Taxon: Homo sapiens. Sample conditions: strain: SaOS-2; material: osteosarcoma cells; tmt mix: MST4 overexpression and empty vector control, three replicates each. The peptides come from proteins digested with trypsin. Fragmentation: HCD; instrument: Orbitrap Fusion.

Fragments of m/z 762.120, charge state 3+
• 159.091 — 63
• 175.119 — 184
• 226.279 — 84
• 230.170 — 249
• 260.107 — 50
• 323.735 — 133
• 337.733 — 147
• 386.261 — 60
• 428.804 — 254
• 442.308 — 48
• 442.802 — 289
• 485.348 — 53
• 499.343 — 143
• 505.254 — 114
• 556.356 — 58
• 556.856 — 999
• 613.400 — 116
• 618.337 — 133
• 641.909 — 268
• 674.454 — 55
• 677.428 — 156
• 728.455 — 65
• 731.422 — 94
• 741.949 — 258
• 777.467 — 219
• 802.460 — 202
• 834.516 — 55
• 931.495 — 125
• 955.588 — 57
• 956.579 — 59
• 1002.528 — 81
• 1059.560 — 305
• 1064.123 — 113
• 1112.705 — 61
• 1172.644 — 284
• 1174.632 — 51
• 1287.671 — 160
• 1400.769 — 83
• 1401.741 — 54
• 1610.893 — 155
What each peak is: 175.119 is y_1 +R | 505.254 is y_4 +MQA | 618.337 is y_5 +I | 731.422 is y_6 +L | 802.460 is y_7 +A | 931.495 is y_8 +E | 1059.560 is y_10 +GA | 1172.644 is y_11 +L | 1287.671 is y_12 +D | 1610.893 is y_15 +PIL | 674.454 is b_2 +[+229.1629]-SK[+229.1629] | 337.733 is b_2^2+ | 386.261 is b_3^2+ +P | 442.802 is b_4^2+ +I | 499.343 is b_5^2+ +L | 1112.705 is b_6 +D | 556.856 is b_6^2+ | 613.400 is b_7^2+ +L | 641.909 is b_8^2+ +G | 677.428 is b_9^2+ +A | 741.949 is b_10^2+ +E | 777.467 is b_11^2+ +A | 260.107 is internal-MQ | 230.170 is intact tag
Ranked matches:
#1 [+229.1629]-SK[+229.1629]PILDLGAEALIMQAR: confident
Mods: a TMT 6/10/11-plex tag on the N-terminus and a TMT 6/10/11-plex tag on K2
Molecular formula: C96[13C]8H180N24[15N]2O28S
Calculated monoisotopic mass: 2283.3390 Da
Protein match: Armadillo repeat-containing protein 6 (ARMC6, Q6NXE6)
Residues: 449-465
Protein's organism: Homo sapiens
Peptide ends: one end was not made by the enzyme
Residues whose order the peaks leave open: S1-K2, M14-A16